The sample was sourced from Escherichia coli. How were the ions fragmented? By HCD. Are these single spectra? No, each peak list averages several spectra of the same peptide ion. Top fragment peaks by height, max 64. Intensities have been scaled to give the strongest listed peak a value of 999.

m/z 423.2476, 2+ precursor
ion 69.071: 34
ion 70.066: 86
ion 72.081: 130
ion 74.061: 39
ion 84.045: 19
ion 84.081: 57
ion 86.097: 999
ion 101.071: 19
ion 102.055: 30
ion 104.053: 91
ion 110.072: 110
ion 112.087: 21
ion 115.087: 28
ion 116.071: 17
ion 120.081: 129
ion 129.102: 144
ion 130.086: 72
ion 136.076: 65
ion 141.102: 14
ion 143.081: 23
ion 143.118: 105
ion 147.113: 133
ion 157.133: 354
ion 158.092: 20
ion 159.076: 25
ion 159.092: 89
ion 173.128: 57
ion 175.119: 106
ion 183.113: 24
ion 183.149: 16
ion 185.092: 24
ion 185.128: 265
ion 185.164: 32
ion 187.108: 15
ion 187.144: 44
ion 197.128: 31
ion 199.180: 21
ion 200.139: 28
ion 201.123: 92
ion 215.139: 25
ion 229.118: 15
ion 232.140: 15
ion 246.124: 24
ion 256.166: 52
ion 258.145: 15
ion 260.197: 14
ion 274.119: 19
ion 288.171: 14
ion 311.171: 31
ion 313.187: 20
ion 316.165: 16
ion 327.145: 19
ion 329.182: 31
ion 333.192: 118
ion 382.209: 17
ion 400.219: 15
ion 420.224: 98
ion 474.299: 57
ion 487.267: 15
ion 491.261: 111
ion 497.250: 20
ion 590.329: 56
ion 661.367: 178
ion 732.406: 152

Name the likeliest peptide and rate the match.
1. IAAVASWK (99%)

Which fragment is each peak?
147.113	y1
333.192	y2
420.224	y3
491.261	y4
590.329	y5
661.367	y6
732.406	y7
185.128	b2
256.166	b3
129.102	y1-18
130.086	y1-17
316.165	y2-17
157.133	a2
115.087	int AA-28
143.081	int AA
159.076	int AS
246.124	int SW-28
258.145	int VAS
274.119	int SW
313.187	int AAVA
329.182	int AVAS
72.081	imm. V
84.081	imm. K-17
86.097	imm. L/I
159.092	imm. W